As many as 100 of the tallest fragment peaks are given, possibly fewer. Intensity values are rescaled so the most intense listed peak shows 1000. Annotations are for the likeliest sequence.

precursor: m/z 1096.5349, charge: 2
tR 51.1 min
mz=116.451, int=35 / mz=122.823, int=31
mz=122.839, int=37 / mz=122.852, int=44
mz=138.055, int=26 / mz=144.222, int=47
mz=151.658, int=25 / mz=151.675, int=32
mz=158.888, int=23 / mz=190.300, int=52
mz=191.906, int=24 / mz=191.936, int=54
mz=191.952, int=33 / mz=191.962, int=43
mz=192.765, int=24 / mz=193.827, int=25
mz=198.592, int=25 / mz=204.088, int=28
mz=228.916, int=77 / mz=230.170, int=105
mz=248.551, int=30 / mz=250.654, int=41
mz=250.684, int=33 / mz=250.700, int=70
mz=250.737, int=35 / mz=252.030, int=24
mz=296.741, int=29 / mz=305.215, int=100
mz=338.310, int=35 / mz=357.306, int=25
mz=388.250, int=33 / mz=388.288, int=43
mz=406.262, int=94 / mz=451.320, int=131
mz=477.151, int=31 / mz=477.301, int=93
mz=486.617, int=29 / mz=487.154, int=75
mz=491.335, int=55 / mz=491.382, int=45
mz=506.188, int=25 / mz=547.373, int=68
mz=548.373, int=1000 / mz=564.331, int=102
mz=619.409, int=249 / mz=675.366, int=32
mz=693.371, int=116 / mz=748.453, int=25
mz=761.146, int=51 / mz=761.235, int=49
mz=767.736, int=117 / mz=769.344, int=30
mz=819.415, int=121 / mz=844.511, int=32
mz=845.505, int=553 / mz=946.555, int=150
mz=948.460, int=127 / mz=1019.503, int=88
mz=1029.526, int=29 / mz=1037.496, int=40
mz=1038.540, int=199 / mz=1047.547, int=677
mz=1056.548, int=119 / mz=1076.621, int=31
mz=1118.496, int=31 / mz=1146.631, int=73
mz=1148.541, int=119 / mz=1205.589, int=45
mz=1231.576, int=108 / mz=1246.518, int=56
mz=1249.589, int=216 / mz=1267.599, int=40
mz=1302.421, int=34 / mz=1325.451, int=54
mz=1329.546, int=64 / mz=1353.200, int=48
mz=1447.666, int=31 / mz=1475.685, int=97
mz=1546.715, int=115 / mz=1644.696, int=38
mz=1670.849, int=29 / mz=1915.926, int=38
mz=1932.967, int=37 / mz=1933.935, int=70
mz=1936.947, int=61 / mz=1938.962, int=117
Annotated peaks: 451.320 [y1+], 548.373 [y2+], 619.409 [y3+], 748.453 [y4+], 845.505 [y5+], 946.555 [y6+], 1146.631 [y8+], 406.262 [b1+], 477.301 [b2+], 564.331 [b3+], 693.371 [b4+], 1246.518 [b9+], 1644.696 [b13+], 675.366 [b4-H2O+], 819.415 [b6-H3PO4+], 948.460 [b7-H3PO4+], 1019.503 [b8-H3PO4+], 1148.541 [b9-H3PO4+], 1249.589 [b10-H3PO4+], 1329.546 [b10-H2O+], 1475.685 [b12-H3PO4+], 1546.715 [b13-H3PO4+], 1047.547 [precursor-H3PO4++], 305.215 [tag ion]
Shortlist:
* [TMTpro]-TASEGS[Phospho]EAETPEAPK[TMTpro] - 0.99
Mods: a TMTpro tag on the N-terminus, phosphorylation on S6 and a TMTpro tag on K15 | Formula: C77[13C]14H149N18[15N]4O37P | Calculated mass: 2191.0543 Da | Precursor error: +0.4 ppm | Explained intensity: 60% | Species: Mus musculus | Measured neutral mass: 2191.055 Da

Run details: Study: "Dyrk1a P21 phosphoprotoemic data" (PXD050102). The sample was prepared from Mus musculus. Recorded for this sample: material: whole brain; time: postnatal day 21; extract: phosphopeptide immunoaffinity enrichment. Proteins were proteolysed with trypsin. Fragmentation was carried out by HCD, with Orbitrap Fusion as the instrument.